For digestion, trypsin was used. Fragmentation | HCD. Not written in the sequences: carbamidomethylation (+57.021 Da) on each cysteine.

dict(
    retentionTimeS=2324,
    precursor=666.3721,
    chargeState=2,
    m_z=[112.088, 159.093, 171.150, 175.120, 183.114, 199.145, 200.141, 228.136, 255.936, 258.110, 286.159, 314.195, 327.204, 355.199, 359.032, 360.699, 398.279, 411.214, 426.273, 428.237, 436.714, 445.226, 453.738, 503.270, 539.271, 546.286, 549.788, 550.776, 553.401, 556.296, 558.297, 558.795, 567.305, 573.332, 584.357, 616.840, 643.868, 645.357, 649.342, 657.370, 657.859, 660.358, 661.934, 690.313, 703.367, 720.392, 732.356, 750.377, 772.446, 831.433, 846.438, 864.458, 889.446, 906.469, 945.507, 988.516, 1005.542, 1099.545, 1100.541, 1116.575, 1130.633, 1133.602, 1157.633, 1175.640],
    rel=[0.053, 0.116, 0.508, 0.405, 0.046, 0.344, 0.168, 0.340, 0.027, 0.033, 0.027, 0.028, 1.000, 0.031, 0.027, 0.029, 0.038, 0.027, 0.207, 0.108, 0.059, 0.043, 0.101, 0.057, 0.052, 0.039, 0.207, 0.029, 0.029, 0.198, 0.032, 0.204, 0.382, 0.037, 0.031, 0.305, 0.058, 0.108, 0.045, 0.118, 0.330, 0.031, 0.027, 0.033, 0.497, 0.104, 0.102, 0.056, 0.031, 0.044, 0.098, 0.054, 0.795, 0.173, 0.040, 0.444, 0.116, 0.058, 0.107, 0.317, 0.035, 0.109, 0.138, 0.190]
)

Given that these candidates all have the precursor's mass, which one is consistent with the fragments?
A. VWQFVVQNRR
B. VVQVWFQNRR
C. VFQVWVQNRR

Best fit: B
Matches among the b and y ions: 6 for A, 14 for B and 5 for C.

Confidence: 0.99
Fragment matches:
- imm R-NH3, 112.09
- imm W, 159.09
- a2, 171.15
- y1, 175.12
- b2, 199.15
- internal VQ-CO, 200.14
- internal VQ, 228.14
- y2-NH3, 314.20
- b3, 327.20
- y5++, 360.70
- a4, 398.28
- b4, 426.27
- y3-NH3, 428.24
- y6-NH3++, 445.23
- y6++, 453.74
- y7++, 503.27
- y4-NH3, 556.30
- y8-NH3++, 558.80
- y8++, 567.31
- y9++, 616.84
- p-H2O++, 657.37
- p-NH3++, 657.86
- y5-NH3, 703.37
- y5, 720.39
- y6-NH3, 889.45
- y6, 906.47
- y7-NH3, 988.52
- y7, 1005.54
- y8-NH3, 1116.58
- y8, 1133.60
- b9, 1157.63